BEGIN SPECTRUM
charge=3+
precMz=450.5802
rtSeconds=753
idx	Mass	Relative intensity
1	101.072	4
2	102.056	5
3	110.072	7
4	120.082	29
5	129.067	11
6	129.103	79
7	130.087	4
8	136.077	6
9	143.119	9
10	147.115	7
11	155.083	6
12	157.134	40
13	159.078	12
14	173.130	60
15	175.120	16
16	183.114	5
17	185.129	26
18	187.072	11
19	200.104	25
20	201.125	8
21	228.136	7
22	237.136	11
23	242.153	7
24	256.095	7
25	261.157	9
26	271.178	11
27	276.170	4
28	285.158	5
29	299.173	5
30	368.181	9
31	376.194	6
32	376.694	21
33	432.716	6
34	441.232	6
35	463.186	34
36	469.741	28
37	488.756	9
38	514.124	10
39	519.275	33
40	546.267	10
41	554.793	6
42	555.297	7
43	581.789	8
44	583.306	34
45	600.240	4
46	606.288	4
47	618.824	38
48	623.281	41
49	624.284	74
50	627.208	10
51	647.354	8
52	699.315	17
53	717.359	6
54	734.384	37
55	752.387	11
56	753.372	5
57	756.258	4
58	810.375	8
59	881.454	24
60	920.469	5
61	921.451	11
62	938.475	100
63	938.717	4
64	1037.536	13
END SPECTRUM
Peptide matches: {"IAGAVGFSTRENK": "99%"}
Modified residues: none | Chemical formula: C58H96N18O19 | Calculated monoisotopic mass: 1348.7099 Da | Error: +6.6 ppm | Bond coverage: 10 of 12 | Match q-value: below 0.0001
Assignments: {"int AG-CO": 101.072, "immonium E": 102.056, "immonium F": 120.082, "int AG": 129.067, "y1-H2O": 129.103, "y1-NH3": 130.087, "y1": 147.115, "a2": 157.134, "b2": 185.129, "int AGA": 200.104, "int GAV": 228.136, "b3": 242.153, "y2": 261.157, "int GAVG": 285.158, "int AGAV": 299.173, "y7-NH3++": 432.716, "y7++": 441.232, "y8++": 469.741, "y9++": 519.275, "y10++": 554.793, "y10++ isotope": 555.297, "y11++": 583.306, "y12++": 618.824, "y5": 647.354, "y6-NH3": 717.359, "y6": 734.384, "y7": 881.454, "y8-H2O": 920.469, "y8-NH3": 921.451, "y8": 938.475, "y9": 1037.536}

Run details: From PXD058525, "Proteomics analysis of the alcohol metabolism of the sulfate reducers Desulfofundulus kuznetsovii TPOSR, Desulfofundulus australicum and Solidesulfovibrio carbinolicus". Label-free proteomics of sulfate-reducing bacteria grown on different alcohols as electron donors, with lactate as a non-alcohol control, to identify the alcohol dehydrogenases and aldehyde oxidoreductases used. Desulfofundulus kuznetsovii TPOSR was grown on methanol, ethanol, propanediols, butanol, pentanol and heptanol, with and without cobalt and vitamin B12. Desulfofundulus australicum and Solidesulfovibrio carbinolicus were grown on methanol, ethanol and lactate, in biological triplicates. Recorded for this sample: material: cells; genotype: wild type; treatment: electron donor: ethanol; dose: 20 mM; medium: sulfate basal medium with cobalt and vitamin B12; time: mid-exponential phase. Protease for the digest: trypsin. Instrument = Orbitrap Exploris 480; fragmentation = HCD.